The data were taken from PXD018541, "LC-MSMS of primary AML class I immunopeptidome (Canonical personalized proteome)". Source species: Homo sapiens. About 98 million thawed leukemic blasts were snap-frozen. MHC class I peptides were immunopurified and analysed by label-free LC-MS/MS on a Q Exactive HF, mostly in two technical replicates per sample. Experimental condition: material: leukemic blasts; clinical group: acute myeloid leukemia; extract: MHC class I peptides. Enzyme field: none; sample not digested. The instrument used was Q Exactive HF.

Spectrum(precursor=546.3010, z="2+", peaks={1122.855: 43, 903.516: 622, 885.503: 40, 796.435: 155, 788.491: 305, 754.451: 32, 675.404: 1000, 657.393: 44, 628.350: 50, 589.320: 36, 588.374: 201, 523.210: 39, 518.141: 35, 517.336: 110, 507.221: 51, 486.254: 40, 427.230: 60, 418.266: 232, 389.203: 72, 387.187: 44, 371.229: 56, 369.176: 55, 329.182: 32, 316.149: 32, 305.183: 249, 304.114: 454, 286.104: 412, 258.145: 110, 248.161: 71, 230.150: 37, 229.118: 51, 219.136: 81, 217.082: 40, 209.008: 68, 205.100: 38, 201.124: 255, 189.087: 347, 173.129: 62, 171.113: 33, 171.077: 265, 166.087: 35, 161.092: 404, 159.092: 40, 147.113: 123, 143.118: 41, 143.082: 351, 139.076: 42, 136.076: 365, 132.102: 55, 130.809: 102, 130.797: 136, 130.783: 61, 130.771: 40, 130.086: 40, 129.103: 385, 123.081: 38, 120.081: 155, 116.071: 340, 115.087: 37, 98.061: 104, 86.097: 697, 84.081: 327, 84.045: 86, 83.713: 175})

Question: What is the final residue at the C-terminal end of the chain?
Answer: Lysine, written K.

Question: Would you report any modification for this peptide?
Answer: No modifications to list.

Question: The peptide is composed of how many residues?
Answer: 11 amino acid residues.

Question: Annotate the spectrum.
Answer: [(147.113, "y1"), (248.161, "y2"), (305.183, "y3"), (418.266, "y4"), (517.336, "y5"), (588.374, "y6"), (675.404, "y7"), (788.491, "y8"), (903.516, "y9"), (189.087, "b2"), (304.114, "b3"), (129.103, "y1-18"), (130.086, "y1-17"), (230.150, "y2-18"), (657.393, "y7-18"), (885.503, "y9-18"), (171.077, "b2-18"), (286.104, "b3-18"), (161.092, "a2"), (143.118, "internal AV-28"), (171.113, "internal AV"), (173.129, "internal IS-28"), (201.124, "internal IS"), (217.082, "internal TD"), (229.118, "internal DI"), (258.145, "internal SAV"), (316.149, "internal DIS"), (371.229, "internal ISAV"), (387.187, "internal DISA"), (84.081, "Imm-K-17"), (86.097, "Imm-L/I")]

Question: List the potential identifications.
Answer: STDISAVLGTK (99%)

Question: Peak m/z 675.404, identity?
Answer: The peak at m/z 675.404 is assigned to y7, which represents the last 7 residues (SAVLGTK), charge 1+.

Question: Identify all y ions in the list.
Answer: y1, y2, y3, y4, y5, y6, y7, y8 and y9.

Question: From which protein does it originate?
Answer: Transforming acidic coiled-coil-containing protein 1 (TACC1, O75410), residues 159 to 169.

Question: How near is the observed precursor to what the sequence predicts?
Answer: Theoretical m/z = 546.3008, thus error = +0.4 ppm.